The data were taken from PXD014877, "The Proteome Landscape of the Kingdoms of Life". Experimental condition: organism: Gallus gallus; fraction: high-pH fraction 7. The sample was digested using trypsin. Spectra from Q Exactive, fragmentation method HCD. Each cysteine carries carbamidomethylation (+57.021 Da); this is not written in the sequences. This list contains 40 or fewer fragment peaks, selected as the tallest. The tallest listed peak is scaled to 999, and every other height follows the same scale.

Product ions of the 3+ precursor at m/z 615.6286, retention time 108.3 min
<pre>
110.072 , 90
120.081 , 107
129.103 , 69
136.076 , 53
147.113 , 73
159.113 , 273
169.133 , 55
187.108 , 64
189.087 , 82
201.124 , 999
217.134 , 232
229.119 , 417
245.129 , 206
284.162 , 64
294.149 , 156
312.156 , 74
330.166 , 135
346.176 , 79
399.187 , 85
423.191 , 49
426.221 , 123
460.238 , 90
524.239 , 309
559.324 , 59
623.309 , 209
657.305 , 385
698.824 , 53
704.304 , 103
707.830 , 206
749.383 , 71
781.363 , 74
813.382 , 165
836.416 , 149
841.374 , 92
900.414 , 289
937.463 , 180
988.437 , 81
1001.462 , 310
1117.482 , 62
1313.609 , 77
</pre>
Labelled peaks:
| m/z | ion |
|---|---|
| 426.221 | y3 |
| 841.374 | y6 |
| 988.437 | y7 |
| 1117.482 | y8 |
| 1313.609 | y10 |
| 657.305 | y10(2+) |
| 707.830 | y11(2+) |
| 781.363 | y12(2+) |
| 187.108 | b2 |
| 284.162 | b3 |
| 698.824 | y11-H2O(2+) |
| 159.113 | a2 |
| 346.176 | PFT internal |
| 110.072 | imm. H |
| 120.081 | imm. F |
| 136.076 | imm. Y |
Peptide: SVPFTPVEFHYDHNR - 99%
Elemental formula: C85H117N23O24
Calculated monoisotopic mass: 1843.8642 Da
Precursor error: -0.1 ppm
Protein: Nuclear RNA export factor 1 (NXF1, A0A8V0X1Y3)
Specificity: one end was not made by the enzyme